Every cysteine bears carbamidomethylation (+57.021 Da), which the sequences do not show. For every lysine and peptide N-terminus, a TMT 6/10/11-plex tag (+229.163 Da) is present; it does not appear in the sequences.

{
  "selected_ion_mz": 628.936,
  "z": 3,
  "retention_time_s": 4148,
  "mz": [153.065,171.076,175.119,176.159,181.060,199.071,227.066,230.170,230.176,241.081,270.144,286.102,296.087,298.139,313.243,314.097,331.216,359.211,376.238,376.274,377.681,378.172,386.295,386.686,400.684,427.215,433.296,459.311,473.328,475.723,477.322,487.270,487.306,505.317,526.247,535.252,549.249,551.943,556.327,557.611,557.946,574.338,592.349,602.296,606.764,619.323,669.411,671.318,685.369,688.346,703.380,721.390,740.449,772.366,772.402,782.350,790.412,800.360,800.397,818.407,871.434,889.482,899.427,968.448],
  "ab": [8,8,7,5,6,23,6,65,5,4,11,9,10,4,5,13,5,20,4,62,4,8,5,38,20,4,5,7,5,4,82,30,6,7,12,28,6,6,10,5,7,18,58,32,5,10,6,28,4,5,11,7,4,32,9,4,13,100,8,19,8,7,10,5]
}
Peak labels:
230.170	tag ion
331.216	a1
359.211	b1
376.274	y1
459.311	y2-H2O
477.322	y2
487.270	b2
574.338	y3-H2O
592.349	y3
602.296	b3
671.318	b4-H3PO4
703.380	y4-H2O
721.390	y4
790.412	y5-H3PO4
800.360	b5-H3PO4
889.482	y6-H3PO4
899.427	b6-H3PO4
Candidates:
#1 EQDS(ph)EVS(ph)EDTK, probability 99%
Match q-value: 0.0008
Protein: SWI/SNF complex subunit SMARCC1 (SMARCC1, Q92922)
Location: 819-829
Organism: Homo sapiens
Stretches of unproven order: S4-S7

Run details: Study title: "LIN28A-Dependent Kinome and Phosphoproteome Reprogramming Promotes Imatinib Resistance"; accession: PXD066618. The sample originates from Homo sapiens. Digestion was done with trypsin. For these measurements the instrument was Q Exactive Plus and fragmentation was done by HCD.